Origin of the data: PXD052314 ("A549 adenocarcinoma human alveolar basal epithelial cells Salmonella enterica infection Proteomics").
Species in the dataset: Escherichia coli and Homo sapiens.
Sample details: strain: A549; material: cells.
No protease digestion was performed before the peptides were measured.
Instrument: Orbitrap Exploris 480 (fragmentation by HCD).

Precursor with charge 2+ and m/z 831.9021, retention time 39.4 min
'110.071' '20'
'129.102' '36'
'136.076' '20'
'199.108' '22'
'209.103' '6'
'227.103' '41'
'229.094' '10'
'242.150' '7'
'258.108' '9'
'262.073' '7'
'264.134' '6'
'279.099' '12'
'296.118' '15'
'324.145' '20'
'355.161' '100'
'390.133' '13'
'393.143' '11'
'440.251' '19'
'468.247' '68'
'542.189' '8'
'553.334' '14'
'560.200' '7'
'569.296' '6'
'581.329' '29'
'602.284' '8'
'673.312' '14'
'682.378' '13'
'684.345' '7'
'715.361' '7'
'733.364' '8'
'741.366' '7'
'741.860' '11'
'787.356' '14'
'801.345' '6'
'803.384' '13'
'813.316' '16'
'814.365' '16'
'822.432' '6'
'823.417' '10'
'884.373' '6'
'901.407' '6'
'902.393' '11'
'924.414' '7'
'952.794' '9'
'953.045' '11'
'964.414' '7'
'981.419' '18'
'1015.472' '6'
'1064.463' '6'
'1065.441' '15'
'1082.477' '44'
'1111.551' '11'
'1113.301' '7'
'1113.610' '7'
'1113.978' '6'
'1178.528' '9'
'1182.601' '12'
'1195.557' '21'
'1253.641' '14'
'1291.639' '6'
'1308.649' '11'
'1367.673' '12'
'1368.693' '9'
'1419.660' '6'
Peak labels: 924.414 = y(8), 981.419 = y(9) +G, 1082.477 = y(10) +T, 1195.557 = y(11) +I, 1308.649 = y(12) +L, 227.103 = b(2) +PE, 355.161 = b(3) +Q, 468.247 = b(4) +L, 581.329 = b(5) +I, 682.378 = b(6) +T, 1111.551 = b(10), 1182.601 = b(11) +A, 1253.641 = b(12) +A, 1367.673 = b(13) +N, 684.345 = b(13)^2+, 741.366 = b(14)^2+ +N, 279.099 = y(2)-NH3, 393.143 = y(3)-NH3, 1064.463 = y(10)-H2O, 1065.441 = y(10)-NH3, 1178.528 = y(11)-NH3, 1419.660 = y(13)-NH3, 199.108 = a(2), 440.251 = a(4), 553.334 = a(5), 229.094 = int(NN), 242.150 = int(QL), 258.108 = int(EQ), 136.076 = Y immonium
Best candidate: PEQLITGKEDAANNY [99%]
Elemental formula: C71H111N19O27
Theoretical neutral mass: 1661.7897 Da
Intensity explained: 61%
Backbone bonds with an ion: 11 of 14
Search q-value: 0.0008
Observed mass: 1661.790 Da
Residues the ladder does not order: P1-E2, K8-D10